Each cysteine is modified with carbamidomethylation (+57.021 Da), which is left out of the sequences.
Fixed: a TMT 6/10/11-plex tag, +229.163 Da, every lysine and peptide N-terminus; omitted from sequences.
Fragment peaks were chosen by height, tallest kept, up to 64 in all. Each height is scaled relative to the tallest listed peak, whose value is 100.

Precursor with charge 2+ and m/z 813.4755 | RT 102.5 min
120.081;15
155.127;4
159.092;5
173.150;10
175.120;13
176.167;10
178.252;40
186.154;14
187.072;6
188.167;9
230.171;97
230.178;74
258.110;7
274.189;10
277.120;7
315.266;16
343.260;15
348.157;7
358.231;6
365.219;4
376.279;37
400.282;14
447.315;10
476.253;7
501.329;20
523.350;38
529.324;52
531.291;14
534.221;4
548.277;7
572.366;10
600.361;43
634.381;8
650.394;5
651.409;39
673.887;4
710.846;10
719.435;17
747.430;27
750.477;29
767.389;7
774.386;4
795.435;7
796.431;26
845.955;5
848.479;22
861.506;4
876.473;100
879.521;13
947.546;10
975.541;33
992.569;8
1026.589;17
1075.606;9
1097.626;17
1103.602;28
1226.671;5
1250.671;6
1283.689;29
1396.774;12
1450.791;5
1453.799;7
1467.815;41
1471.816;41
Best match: IGEAFEVQFK
Confidence in the match: very high
Alternative assignments: none in contention
Modifications: only the fixed ones
Formula: C71[13C]8H122N14[15N]2O20
Error: +8.2 ppm
Intensity explained: 64%
Bond coverage: 9 of 9
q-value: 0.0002
Protein: Methyl-accepting chemotaxis sensory transducer (Dhaf_0686, B8FVW4)
Position in protein: 101-110
Measured neutral mass: 1624.936 Da
Labelled peaks:
876.473  b6
230.171  intact tag
529.324  b3
600.361  b4
651.409  y3
523.350  y2
376.279  y1
975.541  b7
1283.689  y9
750.477  y4
1103.602  b8
747.430  b5
848.479  a6
501.329  a3
1097.626  y7
719.435  a5
1026.589  y6
343.260  b1
120.081  imm(F)
400.282  b2
879.521  y5
572.366  a4
947.546  a7
1075.606  a8
634.381  y3-NH3
258.110  internal-GEA
277.120  internal-FE
348.157  internal-EAF
1250.671  b9
187.072  internal-GE
1226.671  y8
861.506  y5-H2O

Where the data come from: Sampled organism(s): Desulfitobacterium hafniense DCB-2. Sample conditions: strain: DCB-2; material: cells; extract: OFF-Gel peptide fraction; fraction: 02. Peptides were generated by digestion with trypsin. Peptides were fragmented with HCD and the spectra were recorded on Orbitrap Fusion Lumos.